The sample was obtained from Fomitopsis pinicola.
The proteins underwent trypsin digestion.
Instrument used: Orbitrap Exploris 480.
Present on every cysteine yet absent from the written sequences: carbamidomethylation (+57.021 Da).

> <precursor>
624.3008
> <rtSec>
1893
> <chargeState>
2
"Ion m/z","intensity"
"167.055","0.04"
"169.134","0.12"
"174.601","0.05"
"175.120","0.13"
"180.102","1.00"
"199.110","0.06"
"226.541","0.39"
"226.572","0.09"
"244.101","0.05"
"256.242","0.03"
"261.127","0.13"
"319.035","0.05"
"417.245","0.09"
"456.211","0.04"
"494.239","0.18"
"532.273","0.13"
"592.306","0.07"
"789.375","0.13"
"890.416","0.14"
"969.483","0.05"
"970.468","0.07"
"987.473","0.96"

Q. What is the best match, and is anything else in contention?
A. LM[+15.9949]PTAADDLER
Reliability: confident

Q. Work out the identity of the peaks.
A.
- y1, 175.12
- internal PT, 199.11
- b2, 261.13
- y3, 417.25
- internal PTAAD, 456.21
- y9^2, 494.24
- y4, 532.27
- y7, 789.38
- y8, 890.42
- y9, 987.47

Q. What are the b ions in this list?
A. b2.

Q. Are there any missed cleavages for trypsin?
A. It has none.

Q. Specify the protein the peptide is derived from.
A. glutathione transferase (FOMPIDRAFT_58726, S8F5Q1, Fomitopsis schrenkii), residues 86 to 96.